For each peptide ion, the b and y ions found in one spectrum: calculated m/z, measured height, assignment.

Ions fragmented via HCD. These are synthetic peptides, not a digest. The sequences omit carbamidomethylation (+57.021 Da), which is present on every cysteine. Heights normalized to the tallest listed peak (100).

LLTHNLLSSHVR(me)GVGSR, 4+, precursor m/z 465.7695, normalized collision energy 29
    175.1190 [3] <y1>
    227.1754 [11] <b2>
    294.5070 [2] <y8(3+)>
    352.5284 [3] <y10(3+)>
    372.7274 [3] <y7(2+)>
    441.2568 [11] <y8(2+)>
    484.7729 [19] <y9(2+)>
    511.6183 [43] <y14(3+)>
    528.2889 [100] <y10(2+)>
    545.3009 [50] <y15(3+)>
    579.3250 [11] <b5>
    582.9956 [25] <y16(3+)>
    584.8309 [42] <y11(2+)>
    641.3729 [25] <y12(2+)>
    692.4090 [16] <b6>
    693.4042 [4] <b12(2+)>
    698.3944 [69] <y13(2+)>
    766.9238 [3] <y14(2+)>

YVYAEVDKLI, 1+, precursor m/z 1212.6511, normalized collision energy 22
    373.2809 [6] <y3>
    426.2024 [4] <b3>
    488.3079 [7] <y4>
    497.2395 [4] <b4>
    587.3763 [7] <y5>
    626.2820 [15] <b5>
    716.4189 [2] <y6>
    725.3505 [20] <b6>
    787.4560 [4] <y7>
    840.3774 [19] <b7>
    950.5193 [6] <y8>
    968.4724 [31] <b8>
    1081.5564 [100] <b9>

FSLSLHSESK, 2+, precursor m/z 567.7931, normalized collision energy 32
    147.1128 [13] <y1>
    234.1448 [45] <y2>
    235.1077 [53] <b2>
    294.1428 [3] <y5(2+)>
    348.1918 [4] <b3>
    350.6848 [4] <y6(2+)>
    363.1874 [5] <y3>
    394.2009 [16] <y7(2+)>
    435.2238 [7] <b4>
    450.2195 [36] <y4>
    450.7429 [45] <y8(2+)>
    494.2589 [48] <y9(2+)>
    587.2784 [56] <y5>
    685.3668 [7] <b6>
    700.3624 [32] <y6>
    772.3988 [5] <b7>
    787.3945 [100] <y7>
    900.4785 [60] <y8>
    987.5106 [42] <y9>

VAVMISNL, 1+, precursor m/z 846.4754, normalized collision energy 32
    171.1128 [21] <b2>
    246.1448 [9] <y2>
    270.1812 [100] <b3>
    333.1768 [9] <y3>
    401.2217 [40] <b4>
    446.2609 [3] <y4>
    514.3058 [8] <b5>
    577.3014 [2] <y5>
    601.3378 [2] <b6>
    715.3807 [2] <b7>

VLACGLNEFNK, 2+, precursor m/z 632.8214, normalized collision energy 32
    147.1128 [7] <y1>
    213.1598 [83] <b2>
    261.1557 [14] <y2>
    284.1969 [16] <b3>
    408.2242 [16] <y3>
    444.2275 [2] <b4>
    491.2266 [19] <y8(2+)>
    501.2490 [2] <b5>
    526.7451 [4] <y9(2+)>
    537.2667 [9] <y4>
    583.2872 [3] <y10(2+)>
    651.3097 [22] <y5>
    764.3937 [9] <y6>
    821.4152 [57] <y7>
    857.4186 [1] <b8>
    981.4459 [46] <y8>
    1052.4829 [100] <y9>
    1165.5670 [10] <y10>

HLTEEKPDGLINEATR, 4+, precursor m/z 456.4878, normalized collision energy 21
    175.1190 [3] <y1>
    251.1503 [4] <b2>
    276.1666 [17] <y2>
    295.6483 [9] <y5(2+)>
    347.2037 [23] <y3>
    352.1979 [3] <b3>
    411.8873 [2] <b11(3+)>
    448.2369 [1] <y12(3+)>
    475.7325 [2] <b8(2+)>
    476.2463 [18] <y4>
    481.2405 [2] <b4>
    492.9158 [2] <b13(3+)>
    504.2433 [17] <b9(2+)>
    560.7853 [100] <b10(2+)>
    590.2892 [32] <y5>
    610.2831 [7] <b5>
    617.3273 [25] <b11(2+)>
    674.3488 [9] <b12(2+)>
    738.3781 [2] <b6>
    738.8701 [4] <b13(2+)>

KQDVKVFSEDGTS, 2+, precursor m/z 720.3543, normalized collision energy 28
    106.0499 [10] <y1>
    207.0975 [27] <y2>
    257.1608 [20] <b2>
    264.1190 [10] <y3>
    372.1878 [49] <b3>
    379.1460 [12] <y4>
    471.2562 [51] <b4>
    508.1885 [10] <y5>
    531.2849 [12] <b9(2+)>
    588.7984 [100] <b10(2+)>
    595.2206 [12] <y6>
    599.3511 [32] <b5>
    617.3091 [19] <b11(2+)>
    667.8329 [88] <b12(2+)>
    698.4196 [51] <b6>
    742.2890 [22] <y7>
    845.4880 [46] <b7>
    932.5200 [17] <b8>
    969.4524 [39] <y9>
    1061.5626 [31] <b9>
    1068.5208 [27] <y10>
    1183.5477 [36] <y11>
    1233.6110 [12] <b11>
    1311.6063 [25] <y12>

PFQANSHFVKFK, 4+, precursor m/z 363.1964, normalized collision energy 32
    147.1128 [79] <y1>
    147.5943 [2] <y2(2+)>
    211.6417 [2] <y3(2+)>
    245.1284 [92] <b2>
    269.1622 [2] <y6(3+)>
    294.1812 [99] <y2>
    298.1728 [2] <y7(3+)>
    334.7101 [5] <y5(2+)>
    373.1870 [100] <b3>
    391.6826 [5] <b7(2+)>
    403.2396 [31] <y6(2+)>
    422.2762 [36] <y3>
    444.2242 [16] <b4>
    446.7556 [18] <y7(2+)>
    465.2169 [3] <b8(2+)>
    503.7771 [7] <y8(2+)>
    521.3446 [24] <y4>
    539.2957 [5] <y9(2+)>
    558.2671 [4] <b5>
    645.2991 [2] <b6>
    668.4130 [47] <y5>
    782.3580 [2] <b7>
    805.4719 [6] <y6>
    892.5040 [2] <y7>

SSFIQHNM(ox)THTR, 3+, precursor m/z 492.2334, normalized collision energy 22
    175.0713 [20] <b2>
    322.1397 [8] <b3>
    388.1794 [5] <y6(2+)>
    413.2256 [3] <y3>
    435.2238 [4] <b4>
    456.7089 [18] <y7(2+)>
    514.2732 [1] <y4>
    520.7382 [29] <y8(2+)>
    563.2824 [1] <b5>
    577.2802 [53] <y9(2+)>
    650.8144 [100] <y10(2+)>
    694.3304 [15] <y11(2+)>
    700.3413 [1] <b6>
    775.3516 [2] <y6>

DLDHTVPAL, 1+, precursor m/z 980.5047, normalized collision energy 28
    300.1918 [6] <y3>
    399.2602 [2] <y4>
    481.2041 [23] <b4>
    582.2518 [79] <b5>
    681.3203 [100] <b6>
    778.3730 [4] <b7>
    849.4101 [9] <b8>

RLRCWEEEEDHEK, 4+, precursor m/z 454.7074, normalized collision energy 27
    147.1128 [8] <y1>
    207.1108 [20] <y3(2+)>
    264.6243 [28] <y4(2+)>
    276.1554 [8] <y2>
    329.1456 [8] <y5(2+)>
    386.7054 [16] <b5(2+)>
    393.6669 [4] <y6(2+)>
    413.2143 [20] <y3>
    451.2267 [72] <b6(2+)>
    514.2248 [16] <b11(3+)>
    515.7480 [100] <b7(2+)>
    528.2413 [28] <y4>
    557.2390 [20] <b12(3+)>
    580.2693 [76] <b8(2+)>
    644.7906 [36] <b9(2+)>
    657.2839 [24] <y5>
    702.3041 [52] <b10(2+)>
    770.8335 [4] <b11(2+)>
    786.3264 [8] <y6>